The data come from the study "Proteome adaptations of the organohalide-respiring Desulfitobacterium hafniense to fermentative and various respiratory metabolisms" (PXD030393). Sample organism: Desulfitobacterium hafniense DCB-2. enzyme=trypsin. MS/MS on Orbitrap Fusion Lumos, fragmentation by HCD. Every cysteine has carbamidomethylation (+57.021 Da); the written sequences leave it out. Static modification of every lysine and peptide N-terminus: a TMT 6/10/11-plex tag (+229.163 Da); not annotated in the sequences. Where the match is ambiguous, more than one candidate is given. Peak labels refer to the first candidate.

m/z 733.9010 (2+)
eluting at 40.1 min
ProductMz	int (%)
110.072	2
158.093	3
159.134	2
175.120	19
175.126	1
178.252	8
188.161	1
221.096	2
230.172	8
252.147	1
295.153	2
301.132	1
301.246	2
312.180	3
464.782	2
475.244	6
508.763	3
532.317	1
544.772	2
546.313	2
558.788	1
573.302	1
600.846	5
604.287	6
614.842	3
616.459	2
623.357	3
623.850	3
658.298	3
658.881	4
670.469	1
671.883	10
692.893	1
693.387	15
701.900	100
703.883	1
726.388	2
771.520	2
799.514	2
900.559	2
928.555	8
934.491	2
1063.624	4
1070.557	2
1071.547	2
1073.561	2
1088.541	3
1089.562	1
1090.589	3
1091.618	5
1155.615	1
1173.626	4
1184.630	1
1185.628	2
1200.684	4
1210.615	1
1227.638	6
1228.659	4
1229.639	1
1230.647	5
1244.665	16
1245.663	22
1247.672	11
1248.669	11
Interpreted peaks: 175.120 -> y_1 | 312.180 -> y_2 | 475.244 -> y_3 | 604.287 -> y_4 | 1090.589 -> y_6 | 1155.615 -> b_5 | 158.093 -> y_1-NH3 | 295.153 -> y_2-NH3 | 1073.561 -> y_6-NH3 | 670.469 -> b_2-CH4SO | 799.514 -> b_3-CH4SO | 928.555 -> b_4-CH4SO | 1091.618 -> b_5-CH4SO | 701.900 -> parent-CH4SO++ | 110.072 -> immonium H | 230.172 -> tag ion
Proposed sequence: M(ox)KEEYHR
Match probability: 0.90
Molecular formula: C58[13C]8H105N15[15N]2O18S | Calculated monoisotopic mass: 1465.7753 Da | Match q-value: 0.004 | Organism: Desulfitobacterium hafniense | Stretches of unproven order: K2-E3